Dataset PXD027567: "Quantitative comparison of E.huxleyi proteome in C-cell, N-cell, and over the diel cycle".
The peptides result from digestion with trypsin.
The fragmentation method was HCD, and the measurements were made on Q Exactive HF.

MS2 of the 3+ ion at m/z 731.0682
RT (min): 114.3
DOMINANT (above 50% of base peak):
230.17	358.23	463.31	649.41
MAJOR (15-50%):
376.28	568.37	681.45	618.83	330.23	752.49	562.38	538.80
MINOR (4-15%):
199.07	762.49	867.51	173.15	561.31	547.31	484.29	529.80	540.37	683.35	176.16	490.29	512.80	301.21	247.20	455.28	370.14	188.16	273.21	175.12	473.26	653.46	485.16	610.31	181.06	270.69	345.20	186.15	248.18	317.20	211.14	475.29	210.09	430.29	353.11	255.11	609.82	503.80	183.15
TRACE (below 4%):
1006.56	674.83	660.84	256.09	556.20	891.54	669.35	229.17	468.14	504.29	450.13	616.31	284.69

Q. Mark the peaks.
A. 183.15 = int. PL-28 | 211.14 = int. PL | 230.17 = tag ion | 330.23 = a1 | 358.23 = b1 | 376.28 = y1 | 455.28 = b2 | 463.31 = y2 | 540.37 = a3 | 562.38 = y3 | 568.37 = b3 | 649.41 = y4 | 653.46 = a4 | 681.45 = b4 | 752.49 = b5 | 762.49 = y5 | 867.51 = b6 | 891.54 = y6 | 1006.56 = y7

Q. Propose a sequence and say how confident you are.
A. (+229.16)-QPLLADM(+15.99)GNDEISVSK(+229.16)
Conf.: 0.90
Lower-ranked matches: none found

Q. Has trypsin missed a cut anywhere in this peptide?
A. There are none.

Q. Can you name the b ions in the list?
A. b1, b2, b3, b4, b5 and b6.

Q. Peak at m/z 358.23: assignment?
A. m/z: 358.23 | Ion: b1 | Description: the first residue (Q), charge 1+